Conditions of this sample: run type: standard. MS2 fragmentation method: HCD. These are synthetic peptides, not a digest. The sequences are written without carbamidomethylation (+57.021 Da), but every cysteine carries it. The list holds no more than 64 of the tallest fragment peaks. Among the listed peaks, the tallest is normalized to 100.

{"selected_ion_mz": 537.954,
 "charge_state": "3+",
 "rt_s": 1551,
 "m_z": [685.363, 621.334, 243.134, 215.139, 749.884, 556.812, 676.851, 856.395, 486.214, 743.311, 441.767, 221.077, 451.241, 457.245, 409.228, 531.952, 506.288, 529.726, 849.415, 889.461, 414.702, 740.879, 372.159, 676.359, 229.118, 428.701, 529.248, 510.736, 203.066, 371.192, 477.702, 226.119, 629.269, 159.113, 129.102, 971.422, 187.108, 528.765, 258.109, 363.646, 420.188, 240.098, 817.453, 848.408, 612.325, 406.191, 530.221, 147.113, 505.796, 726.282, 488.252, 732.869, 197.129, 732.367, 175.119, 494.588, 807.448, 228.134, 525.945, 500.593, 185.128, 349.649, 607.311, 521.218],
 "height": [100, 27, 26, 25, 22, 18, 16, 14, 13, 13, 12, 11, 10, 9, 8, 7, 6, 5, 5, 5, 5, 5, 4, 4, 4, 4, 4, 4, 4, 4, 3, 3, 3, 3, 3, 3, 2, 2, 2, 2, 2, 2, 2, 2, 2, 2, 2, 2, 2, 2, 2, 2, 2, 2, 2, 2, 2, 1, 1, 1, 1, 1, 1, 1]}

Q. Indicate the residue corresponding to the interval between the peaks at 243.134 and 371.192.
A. For a gap of 128.058, the match is glutamine (Q), with residue mass 128.059.

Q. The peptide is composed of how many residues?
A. The peptide is 13 residues long.

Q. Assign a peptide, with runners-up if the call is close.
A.
- LEQETEPLRNINR - 99%

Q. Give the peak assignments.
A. 175.119 = y1 | 215.139 = a2 | 228.134 = int(NI) | 240.098 = int(EQ-H2O) | 243.134 = b2 | 258.109 = int(EQ) | 371.192 = b3 | 441.767 = y7(2+) | 457.245 = y11(3+) | 506.288 = y8(2+) | 531.952 = precursor-H2O(3+) | 556.812 = y9(2+) | 612.325 = y10-H2O(2+) | 621.334 = y10(2+) | 676.359 = y11-H2O(2+) | 676.851 = y11-NH3(2+) | 685.363 = y11(2+) | 740.879 = y12-H2O(2+) | 749.884 = y12(2+)